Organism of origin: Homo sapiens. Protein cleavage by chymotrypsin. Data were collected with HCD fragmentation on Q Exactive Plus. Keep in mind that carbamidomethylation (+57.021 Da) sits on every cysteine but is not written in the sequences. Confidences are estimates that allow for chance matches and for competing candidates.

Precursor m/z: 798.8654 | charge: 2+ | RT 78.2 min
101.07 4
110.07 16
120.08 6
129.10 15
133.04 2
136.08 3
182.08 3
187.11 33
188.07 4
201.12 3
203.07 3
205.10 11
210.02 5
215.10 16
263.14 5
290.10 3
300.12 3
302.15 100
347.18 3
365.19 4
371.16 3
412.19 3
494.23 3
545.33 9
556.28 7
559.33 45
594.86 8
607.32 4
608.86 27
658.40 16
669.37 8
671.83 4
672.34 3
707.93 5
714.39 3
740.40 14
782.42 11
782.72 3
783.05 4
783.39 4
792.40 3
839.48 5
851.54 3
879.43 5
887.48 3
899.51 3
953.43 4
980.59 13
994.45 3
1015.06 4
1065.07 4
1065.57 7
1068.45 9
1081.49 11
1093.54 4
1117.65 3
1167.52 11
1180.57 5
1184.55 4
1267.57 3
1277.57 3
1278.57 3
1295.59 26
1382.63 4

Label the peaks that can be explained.
ion	m/z
y1 +W	205.10
y2 +P	302.15
y9	1093.54
y10 +S	1180.57
y12 +SD	1382.63
b2 +DV	215.10
b10	1068.45
b11 +V	1167.52
b12 +Q	1295.59
b12-H2O	1277.57
b12-NH3	1278.57
a2	187.11
internal SD	203.07
internal SDS	290.10
internal HVQ	365.19
internal EHVQ	494.23
immonium Q	101.07
immonium H	110.07

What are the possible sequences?
1. DVSDSGQLEHVQPW, high